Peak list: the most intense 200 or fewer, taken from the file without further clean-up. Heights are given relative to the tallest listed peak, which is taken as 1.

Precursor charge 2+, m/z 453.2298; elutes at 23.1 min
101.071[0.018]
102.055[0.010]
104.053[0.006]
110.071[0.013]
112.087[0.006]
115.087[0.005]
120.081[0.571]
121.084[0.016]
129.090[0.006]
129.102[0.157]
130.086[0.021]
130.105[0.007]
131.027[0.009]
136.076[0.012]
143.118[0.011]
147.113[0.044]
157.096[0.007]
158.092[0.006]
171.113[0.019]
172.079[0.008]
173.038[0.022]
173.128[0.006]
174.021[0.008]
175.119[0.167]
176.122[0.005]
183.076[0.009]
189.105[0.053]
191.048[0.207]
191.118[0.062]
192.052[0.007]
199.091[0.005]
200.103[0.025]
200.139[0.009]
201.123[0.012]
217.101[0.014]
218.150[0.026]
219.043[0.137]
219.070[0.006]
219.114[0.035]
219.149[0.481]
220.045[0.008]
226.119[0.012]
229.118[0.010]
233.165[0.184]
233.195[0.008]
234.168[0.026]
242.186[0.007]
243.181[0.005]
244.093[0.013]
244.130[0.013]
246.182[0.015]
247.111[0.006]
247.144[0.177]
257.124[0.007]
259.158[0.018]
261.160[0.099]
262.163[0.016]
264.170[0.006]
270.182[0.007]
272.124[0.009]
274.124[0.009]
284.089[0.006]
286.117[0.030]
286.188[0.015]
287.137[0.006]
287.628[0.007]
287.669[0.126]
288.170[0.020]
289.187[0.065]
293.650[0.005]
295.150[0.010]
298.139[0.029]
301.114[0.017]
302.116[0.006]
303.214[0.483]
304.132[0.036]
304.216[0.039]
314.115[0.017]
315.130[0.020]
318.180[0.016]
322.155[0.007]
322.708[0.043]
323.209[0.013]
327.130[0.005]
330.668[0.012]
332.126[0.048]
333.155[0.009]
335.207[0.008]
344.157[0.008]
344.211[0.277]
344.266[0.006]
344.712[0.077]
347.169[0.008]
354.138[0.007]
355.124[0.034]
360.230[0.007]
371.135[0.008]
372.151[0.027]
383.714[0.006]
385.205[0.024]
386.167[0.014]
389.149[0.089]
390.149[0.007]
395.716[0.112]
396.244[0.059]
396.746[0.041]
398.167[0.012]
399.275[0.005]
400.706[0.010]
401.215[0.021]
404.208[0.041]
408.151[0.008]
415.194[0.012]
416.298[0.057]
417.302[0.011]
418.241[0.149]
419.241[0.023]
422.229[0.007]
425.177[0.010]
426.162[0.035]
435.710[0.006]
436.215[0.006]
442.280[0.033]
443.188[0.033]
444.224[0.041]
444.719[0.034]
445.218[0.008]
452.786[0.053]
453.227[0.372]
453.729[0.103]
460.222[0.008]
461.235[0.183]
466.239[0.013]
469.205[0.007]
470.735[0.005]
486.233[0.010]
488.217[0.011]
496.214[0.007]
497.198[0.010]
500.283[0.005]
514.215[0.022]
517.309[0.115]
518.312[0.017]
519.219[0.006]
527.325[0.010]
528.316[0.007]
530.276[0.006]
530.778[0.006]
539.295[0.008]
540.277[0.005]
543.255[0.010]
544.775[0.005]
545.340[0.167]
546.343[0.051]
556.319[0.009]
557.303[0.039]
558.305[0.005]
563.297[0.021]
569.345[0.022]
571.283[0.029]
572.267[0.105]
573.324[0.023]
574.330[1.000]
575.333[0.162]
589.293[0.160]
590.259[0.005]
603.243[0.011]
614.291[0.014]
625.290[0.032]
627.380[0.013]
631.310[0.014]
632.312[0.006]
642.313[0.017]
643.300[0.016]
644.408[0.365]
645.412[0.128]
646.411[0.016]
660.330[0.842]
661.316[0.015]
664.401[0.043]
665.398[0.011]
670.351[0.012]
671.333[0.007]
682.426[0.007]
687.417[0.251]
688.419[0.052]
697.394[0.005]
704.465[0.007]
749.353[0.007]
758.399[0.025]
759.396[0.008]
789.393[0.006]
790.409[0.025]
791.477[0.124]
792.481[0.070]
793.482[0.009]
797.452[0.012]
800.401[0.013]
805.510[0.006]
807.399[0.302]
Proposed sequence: DCLGVDKR - very high, 99%
Modified residues: none
Formula: C36H64N12O13S
Precursor mass error: +1.5 ppm
Explained intensity: 41%
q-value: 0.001
Protein match: Small ribosomal subunit protein uS12 (rpsL, B2UMU4)
Location: 103-110
Species: Akkermansia muciniphila
Peptide ends: one end was not made by the enzyme
Order not shown by the fragments: none
Identified fragments: [(574.33, "y5"), (303.21, "y2"), (453.23, "parent^2"), (344.21, "y6^2"), (687.42, "y6"), (191.05, "a2"), (175.12, "y1"), (575.33, "y5 13C"), (418.24, "y3"), (219.04, "b2"), (287.67, "y5^2"), (517.31, "y4"), (395.72, "y7^2"), (453.73, "parent^2 13C"), (389.15, "b4"), (344.71, "y6^2 13C"), (688.42, "y6 13C"), (332.13, "b3"), (444.22, "parent-H2O^2"), (557.30, "y5-NH3"), (304.22, "y2 13C"), (304.13, "a3"), (444.72, "parent-NH3^2"), (385.21, "internal-LGVD"), (419.24, "y3 13C"), (401.22, "y3-NH3"), (288.17, "y5^2 13C"), (259.16, "y4^2"), (518.31, "y4 13C"), (314.12, "b3-H2O"), (286.19, "y2-NH3"), (603.24, "b6"), (488.22, "b5"), (556.32, "y5-H2O"), (274.12, "internal-CLG"), (272.12, "internal-GVD"), (335.21, "y6-H2O^2"), (460.22, "a5"), (445.22, "parent-NH3^2 13C"), (371.14, "b4-H2O"), (390.15, "b4 13C"), (192.05, "a2 13C"), (270.18, "internal-LGV"), (112.09, "immonium R-NH3"), (158.09, "y1-NH3"), (500.28, "y4-NH3"), (176.12, "y1 13C"), (558.31, "y5-NH3 13C")]

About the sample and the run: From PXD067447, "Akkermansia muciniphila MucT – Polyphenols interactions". This sample is of Akkermansia muciniphila ATCC BAA-835 origin. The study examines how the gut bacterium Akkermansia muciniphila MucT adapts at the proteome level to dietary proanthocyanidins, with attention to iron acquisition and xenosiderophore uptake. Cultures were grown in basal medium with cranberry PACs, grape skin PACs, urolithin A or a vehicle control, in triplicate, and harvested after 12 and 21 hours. Experimental condition: strain: MucT (ATCC BAA-835); material: cells; medium: basal medium; treatment: vehicle control; time: 21 h. Enzymatic digestion was performed using trypsin. Note that the data were acquired on Orbitrap Exploris 480 with HCD fragmentation.